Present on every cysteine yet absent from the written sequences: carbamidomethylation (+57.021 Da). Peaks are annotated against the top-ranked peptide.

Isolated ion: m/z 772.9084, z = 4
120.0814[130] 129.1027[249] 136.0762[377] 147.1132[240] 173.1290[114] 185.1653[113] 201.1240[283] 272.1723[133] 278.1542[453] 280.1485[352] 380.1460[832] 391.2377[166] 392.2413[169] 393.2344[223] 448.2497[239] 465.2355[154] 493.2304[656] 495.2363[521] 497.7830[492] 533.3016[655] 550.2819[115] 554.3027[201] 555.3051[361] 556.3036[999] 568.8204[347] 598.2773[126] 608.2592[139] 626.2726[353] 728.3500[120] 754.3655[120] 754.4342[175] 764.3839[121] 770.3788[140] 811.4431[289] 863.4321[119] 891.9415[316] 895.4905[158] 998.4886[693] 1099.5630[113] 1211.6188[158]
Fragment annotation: 272.1723 = y2, 448.2497 = b9²⁺, 497.7830 = b10²⁺, 533.3016 = b11²⁺, 568.8204 = b12²⁺, 811.4431 = y9, 891.9415 = y22²⁺, 895.4905 = b9, 1211.6188 = y15
Matches:
- [+42.0106]-ASKPVEAAVVAAAVPSSGSGVGGGGTAGPGTGGLPR: 90%
Modifications: acetylation on the N-terminus; Molecular formula: C131H218N40O46; Monoisotopic mass: 3087.5949 Da; Precursor error: +3.1 ppm; Explained intensity: 24%; Bonds covered: 8 of 35; Protein: Mitochondrial import receptor subunit TOM70 (TOMM70, O94826); Position in protein: 3-38; Organism: Homo sapiens; Order not shown by the fragments: A1-V9, A13-V14, P15-V21, G22-A27, G28-L34, P35-R36

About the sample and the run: The sample is from Homo sapiens. Note that fragmentation was by HCD.